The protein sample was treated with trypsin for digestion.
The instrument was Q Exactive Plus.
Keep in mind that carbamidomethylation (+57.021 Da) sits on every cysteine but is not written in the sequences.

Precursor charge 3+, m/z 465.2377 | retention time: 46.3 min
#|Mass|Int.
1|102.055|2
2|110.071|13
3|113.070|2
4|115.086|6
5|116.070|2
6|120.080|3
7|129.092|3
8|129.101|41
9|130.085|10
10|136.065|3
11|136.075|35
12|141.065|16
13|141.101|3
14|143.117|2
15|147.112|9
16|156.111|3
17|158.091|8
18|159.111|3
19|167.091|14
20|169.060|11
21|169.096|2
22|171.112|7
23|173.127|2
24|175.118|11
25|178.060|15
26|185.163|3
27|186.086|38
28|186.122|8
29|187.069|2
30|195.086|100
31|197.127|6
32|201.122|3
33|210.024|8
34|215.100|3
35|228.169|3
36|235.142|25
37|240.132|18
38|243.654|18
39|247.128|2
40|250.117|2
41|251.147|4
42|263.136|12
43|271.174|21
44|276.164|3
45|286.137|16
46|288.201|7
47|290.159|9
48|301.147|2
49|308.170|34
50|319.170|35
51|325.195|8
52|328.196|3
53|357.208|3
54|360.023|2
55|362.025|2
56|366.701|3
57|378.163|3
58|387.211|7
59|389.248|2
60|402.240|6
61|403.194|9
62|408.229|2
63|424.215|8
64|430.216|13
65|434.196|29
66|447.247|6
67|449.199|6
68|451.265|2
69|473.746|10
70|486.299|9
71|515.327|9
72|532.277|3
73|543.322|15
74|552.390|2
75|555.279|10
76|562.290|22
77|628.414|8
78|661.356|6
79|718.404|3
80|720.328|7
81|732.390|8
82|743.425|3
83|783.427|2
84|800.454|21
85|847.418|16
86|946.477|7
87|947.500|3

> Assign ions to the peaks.
175.118: y1, 319.170: y3, 434.196: y4, 562.290: y5, 661.356: y6, 732.390: y7, 366.701: y7++, 847.418: y8, 424.215: y8++, 946.477: y9, 473.746: y9++, 555.279: y10++, 186.086: b2, 169.060: b2-NH3, 158.091: a2, 286.137: internal VDA, 378.163: internal YVD, 449.199: internal YVDA, 136.075: imm. Y

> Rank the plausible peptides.
ANVYVDAVKDSGR
Probability correct: 90%

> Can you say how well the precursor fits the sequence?
Calculated m/z 465.2405 implies an error of -6.1 ppm.

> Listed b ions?
b2.